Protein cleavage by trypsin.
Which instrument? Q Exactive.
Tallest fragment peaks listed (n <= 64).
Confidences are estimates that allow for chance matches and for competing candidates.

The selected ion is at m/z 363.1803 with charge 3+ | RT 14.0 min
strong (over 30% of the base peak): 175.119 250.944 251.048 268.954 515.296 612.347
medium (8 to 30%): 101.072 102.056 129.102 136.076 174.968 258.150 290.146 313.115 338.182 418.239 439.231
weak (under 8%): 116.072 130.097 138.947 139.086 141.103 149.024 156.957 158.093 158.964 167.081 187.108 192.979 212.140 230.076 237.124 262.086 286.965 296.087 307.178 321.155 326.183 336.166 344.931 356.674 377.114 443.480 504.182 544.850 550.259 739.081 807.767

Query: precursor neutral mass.
The value is 1086.519 Da, the product of (m/z − 1.00728) and 3.

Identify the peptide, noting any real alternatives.
- M[+15.9949]NDVPPKDR	99%

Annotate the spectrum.
y5 = 612.347 | y4 = 515.296 | y1 = 175.119 | y4^2+ = 258.150 | y2 = 290.146 | b3-64 = 313.115 | y3 = 418.239 | y1-17 = 158.093 | b3 = 377.114 | b2 = 262.086